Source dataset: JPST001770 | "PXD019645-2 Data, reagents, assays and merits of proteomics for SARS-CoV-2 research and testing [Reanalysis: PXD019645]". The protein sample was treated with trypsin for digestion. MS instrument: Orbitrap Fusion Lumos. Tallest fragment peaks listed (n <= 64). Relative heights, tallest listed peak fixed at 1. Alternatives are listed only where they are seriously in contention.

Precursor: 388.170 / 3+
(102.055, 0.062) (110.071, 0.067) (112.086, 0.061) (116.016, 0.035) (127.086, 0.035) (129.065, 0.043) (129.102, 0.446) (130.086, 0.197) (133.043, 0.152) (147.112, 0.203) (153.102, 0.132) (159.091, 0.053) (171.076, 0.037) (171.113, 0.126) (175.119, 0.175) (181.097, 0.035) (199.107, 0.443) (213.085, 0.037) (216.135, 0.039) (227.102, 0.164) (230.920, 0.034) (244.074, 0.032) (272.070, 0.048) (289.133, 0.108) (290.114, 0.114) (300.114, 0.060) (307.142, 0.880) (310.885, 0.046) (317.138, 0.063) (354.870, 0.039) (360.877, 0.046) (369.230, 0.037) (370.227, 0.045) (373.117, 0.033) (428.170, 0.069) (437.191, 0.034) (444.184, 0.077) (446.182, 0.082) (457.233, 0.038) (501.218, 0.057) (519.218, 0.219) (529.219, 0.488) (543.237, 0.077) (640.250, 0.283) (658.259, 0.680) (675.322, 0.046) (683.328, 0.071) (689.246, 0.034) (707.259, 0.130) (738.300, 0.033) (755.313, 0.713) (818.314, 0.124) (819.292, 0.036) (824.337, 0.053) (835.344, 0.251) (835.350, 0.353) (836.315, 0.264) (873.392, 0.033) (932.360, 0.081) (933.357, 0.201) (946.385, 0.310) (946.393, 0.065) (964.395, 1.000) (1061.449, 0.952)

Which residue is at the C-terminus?
That is lysine (K).

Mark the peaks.
147.11 is y1; 307.14 is y2; 519.22 is y4; 675.32 is y5; 835.35 is y6; 964.40 is y7; 1061.45 is y8; 199.11 is b2; 129.10 is y1-H2O; 130.09 is y1-NH3; 289.13 is y2-H2O; 290.11 is y2-NH3; 946.39 is y7-H2O; 181.10 is b2-H2O; 171.11 is a2; 213.09 is int. PD; 227.10 is int. PE; 317.14 is int. C(+57.02)R; 373.12 is int. PDC(+57.02); 428.17 is int. EC(+57.02)R-H2O; 446.18 is int. EC(+57.02)R; 529.22 is int. C(+57.02)RPD; 543.24 is int. PEC(+57.02)R; 755.31 is int. PEC(+57.02)RPD; 102.06 is immonium E; 112.09 is immonium R-NH3; 133.04 is immonium C(cam)

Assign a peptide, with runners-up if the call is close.
TPEC(+57.02)RPDC(+57.02)K
Confidence in the match: almost certain, 99%